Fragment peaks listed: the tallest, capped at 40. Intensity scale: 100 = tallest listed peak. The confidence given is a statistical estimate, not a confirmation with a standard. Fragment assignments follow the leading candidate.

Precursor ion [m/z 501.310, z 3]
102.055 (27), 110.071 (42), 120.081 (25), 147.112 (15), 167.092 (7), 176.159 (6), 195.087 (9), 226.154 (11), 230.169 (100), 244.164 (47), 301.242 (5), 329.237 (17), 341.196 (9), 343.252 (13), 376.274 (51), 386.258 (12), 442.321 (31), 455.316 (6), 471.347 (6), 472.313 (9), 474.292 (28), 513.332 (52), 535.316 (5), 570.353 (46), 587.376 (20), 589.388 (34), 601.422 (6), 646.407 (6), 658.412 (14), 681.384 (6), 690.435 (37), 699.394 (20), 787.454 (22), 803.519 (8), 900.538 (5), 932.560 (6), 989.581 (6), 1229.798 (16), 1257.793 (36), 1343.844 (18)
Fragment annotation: y1 +K[+229.1629] 376.274 | y2 +H 513.332 | y3 +G 570.353 | y4 +E 699.394 | b1 +[+229.1629]-V 329.237 | b2 +L 442.321 | b3 +F 589.388 | b4 +T 690.435 | b5 +L 803.519 | b6 +E 932.560 | b7 +G 989.581 | y4-18 681.384 | y4-18^2+ 341.196 | a1 301.242 | int GH-28 167.092 | int GH 195.087 | imm. E 102.055 | imm. H 110.071 | imm. F 120.081 | intact tag 230.169
Candidates, best first:
#1 [+229.1629]-VLFTLEGHK[+229.1629] | near certain
Molecular formula: C65[13C]8H118N14[15N]2O17
Bond coverage: 8 of 8
From protein: Uncharacterized protein (NEMVEDRAFT_v1g239206, A7RLU2)
Protein's organism: Nematostella vectensis
Order not shown by the fragments: none

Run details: The material is from Nematostella vectensis. The sample: material: decellularized mesoglea (extracellular matrix). Proteolysis: trypsin. The mass spectrometer used for acquisition was Q Exactive.